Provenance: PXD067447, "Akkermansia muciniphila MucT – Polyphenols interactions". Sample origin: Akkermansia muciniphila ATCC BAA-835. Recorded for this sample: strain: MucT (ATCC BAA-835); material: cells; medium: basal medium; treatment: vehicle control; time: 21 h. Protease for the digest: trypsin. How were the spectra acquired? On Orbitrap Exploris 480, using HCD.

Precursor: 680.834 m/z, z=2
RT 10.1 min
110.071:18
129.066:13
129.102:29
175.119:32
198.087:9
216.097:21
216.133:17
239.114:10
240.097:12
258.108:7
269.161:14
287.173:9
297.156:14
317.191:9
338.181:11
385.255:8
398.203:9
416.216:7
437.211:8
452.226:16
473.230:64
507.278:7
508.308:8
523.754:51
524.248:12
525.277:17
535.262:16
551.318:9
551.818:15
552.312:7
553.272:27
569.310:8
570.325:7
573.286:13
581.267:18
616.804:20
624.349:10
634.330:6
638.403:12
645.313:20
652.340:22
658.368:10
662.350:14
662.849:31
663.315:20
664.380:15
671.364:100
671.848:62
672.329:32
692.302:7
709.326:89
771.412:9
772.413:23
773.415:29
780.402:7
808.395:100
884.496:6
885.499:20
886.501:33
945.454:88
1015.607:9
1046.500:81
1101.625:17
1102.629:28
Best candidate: AGSVTHVQENYR (very strong)
PTMs: none
Formula: C57H89N19O20
Theoretical neutral mass: 1359.6531 Da
Explained intensity: 57%
From protein: Aldo/keto reductase (Amuc_1775, B2UMN7)
Protein's organism: Akkermansia muciniphila
Ions assigned:
110.071:18 (imm(H))
129.066:13 (b2)
129.102:29 (n/a)
175.119:32 (y1)
198.087:9 (b3-18)
216.097:21 (b3)
216.133:17 (n/a)
239.114:10 (int. TH)
240.097:12 (int. QE-18)
258.108:7 (int. QE)
269.161:14 (n/a)
287.173:9 (n/a)
297.156:14 (b4-18)
317.191:9 (n/a)
338.181:11 (y2)
385.255:8 (n/a)
398.203:9 (b5-18)
416.216:7 (b5)
437.211:8 (n/a)
452.226:16 (y3)
473.230:64 (y7(2+))
507.278:7 (n/a)
508.308:8 (n/a)
523.754:51 (y8(2+))
524.248:12 (n/a)
525.277:17 (a6)
535.262:16 (b6-18)
551.318:9 (n/a)
551.818:15 (n/a)
552.312:7 (n/a)
553.272:27 (b6)
569.310:8 (n/a)
570.325:7 (n/a)
573.286:13 (y9(2+))
581.267:18 (y4)
616.804:20 (y10(2+))
624.349:10 (a7)
634.330:6 (b7-18)
638.403:12 (n/a)
645.313:20 (y11(2+))
652.340:22 (b7)
658.368:10 (n/a)
662.350:14 (n/a)
662.849:31 (n/a)
663.315:20 (n/a)
664.380:15 (n/a)
671.364:100 (n/a)
671.848:62 (n/a)
672.329:32 (n/a)
692.302:7 (y5-17)
709.326:89 (y5)
771.412:9 (n/a)
772.413:23 (n/a)
773.415:29 (n/a)
780.402:7 (b8)
808.395:100 (y6)
884.496:6 (n/a)
885.499:20 (n/a)
886.501:33 (n/a)
945.454:88 (y7)
1015.607:9 (n/a)
1046.500:81 (y8)
1101.625:17 (n/a)
1102.629:28 (n/a)